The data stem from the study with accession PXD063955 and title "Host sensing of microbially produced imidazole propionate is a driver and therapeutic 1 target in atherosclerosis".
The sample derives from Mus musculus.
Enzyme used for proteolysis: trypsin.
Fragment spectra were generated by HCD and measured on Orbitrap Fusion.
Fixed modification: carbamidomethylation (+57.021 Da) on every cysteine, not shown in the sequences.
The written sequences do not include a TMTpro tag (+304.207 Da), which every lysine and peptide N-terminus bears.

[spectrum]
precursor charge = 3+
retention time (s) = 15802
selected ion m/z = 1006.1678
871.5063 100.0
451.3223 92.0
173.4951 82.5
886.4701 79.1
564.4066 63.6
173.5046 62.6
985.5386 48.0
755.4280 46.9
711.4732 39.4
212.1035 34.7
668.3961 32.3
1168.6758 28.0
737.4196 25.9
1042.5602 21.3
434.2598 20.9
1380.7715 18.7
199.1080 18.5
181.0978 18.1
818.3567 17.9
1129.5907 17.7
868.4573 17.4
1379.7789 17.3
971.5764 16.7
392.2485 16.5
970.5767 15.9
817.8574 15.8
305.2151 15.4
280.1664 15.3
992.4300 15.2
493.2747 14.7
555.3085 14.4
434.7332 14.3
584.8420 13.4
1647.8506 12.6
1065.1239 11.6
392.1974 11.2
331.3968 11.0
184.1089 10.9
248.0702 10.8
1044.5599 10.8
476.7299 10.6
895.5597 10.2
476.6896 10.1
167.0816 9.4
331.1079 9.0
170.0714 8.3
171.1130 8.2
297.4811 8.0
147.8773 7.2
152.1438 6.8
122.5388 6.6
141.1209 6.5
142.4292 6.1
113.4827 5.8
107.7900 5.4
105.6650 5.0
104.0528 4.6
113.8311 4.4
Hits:
#1 SYLSMVGSCCTSPNPTVCFLK (99%)
Elemental formula: C118[13C]14H212N28[15N]4O39S4 | Calculated monoisotopic mass: 3015.4823 Da | Intensity explained: 66% | Precursor neutral mass: 3015.482 Da | Order not fixed by the main ion series: C9-S12, P13-N14, P15-T16
Identified fragments: 104.0528 immonium M, 171.1130 internal PT-28, 181.0978 internal PT-18, 184.1089 internal PN-28, 199.1080 internal PT, 212.1035 internal PN, 248.0702 internal SC, 305.2151 intact tag, 392.2485 b1, 451.3223 y1, 555.3085 b2, 564.4066 y2, 584.8420 y7^2, 668.3961 b3, 711.4732 y3, 737.4196 b4-18, 755.4280 b4, 868.4573 b5-18, 871.5063 y4, 886.4701 b5, 970.5767 y5, 971.5764 y5 M+1, 985.5386 b6, 1042.5602 b7, 1129.5907 b8, 1168.6758 y7, 1379.7789 y9, 1380.7715 y9 M+1